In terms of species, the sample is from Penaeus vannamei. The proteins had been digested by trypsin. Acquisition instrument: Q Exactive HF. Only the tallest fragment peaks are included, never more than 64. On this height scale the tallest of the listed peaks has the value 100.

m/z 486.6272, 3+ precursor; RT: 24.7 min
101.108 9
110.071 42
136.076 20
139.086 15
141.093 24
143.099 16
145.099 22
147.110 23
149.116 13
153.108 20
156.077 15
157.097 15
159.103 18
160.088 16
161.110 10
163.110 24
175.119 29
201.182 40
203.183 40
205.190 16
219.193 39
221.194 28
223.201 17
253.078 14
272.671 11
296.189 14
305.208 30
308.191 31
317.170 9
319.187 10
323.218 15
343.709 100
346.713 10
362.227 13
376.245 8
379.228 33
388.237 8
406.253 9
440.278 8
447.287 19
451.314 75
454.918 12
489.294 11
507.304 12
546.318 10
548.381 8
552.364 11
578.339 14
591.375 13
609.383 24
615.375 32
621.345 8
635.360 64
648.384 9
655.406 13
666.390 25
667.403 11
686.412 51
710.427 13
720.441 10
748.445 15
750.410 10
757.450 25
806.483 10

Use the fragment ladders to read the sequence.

Neutral precursor mass: 1456.860 Da, from m/z 486.6272 at charge 3+.

We read the y series from the C-terminus, starting from water plus a proton (19.018):
y1 451.314: +432.296 = K(+304.21)
y2 552.364: +101.050 = T
y3 609.383: +57.019 = G
y4 710.427: +101.044 = T
End of the y ladder to MH+: 747.44 = a gap that this step does not resolve

The b ladder begins at 1.007 (a proton) and is read from the N-terminus:
b1 406.253: +405.246 = T with the terminal +304.21
b2 507.304: +101.051 = T
b3 578.339: +71.035 = A
b4 635.360: +57.021 = G
b5 748.445: +113.085 = L/I

The matched peptide reads (itraq8)-TTAGLTGTK(itraq8) and has a calculated mass of 1456.871 Da. Note that the steps do not separate L from I.

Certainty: 99%
Assignments:
296.189: y3-H2O++
305.208: intact tag
346.713: y4-H2O++
406.253: b1
451.314: y1
489.294: b2-H2O
507.304: b2
552.364: y2
578.339: b3
591.375: y3-H2O
609.383: y3
635.360: b4
710.427: y4
748.445: b5
806.483: y5-NH3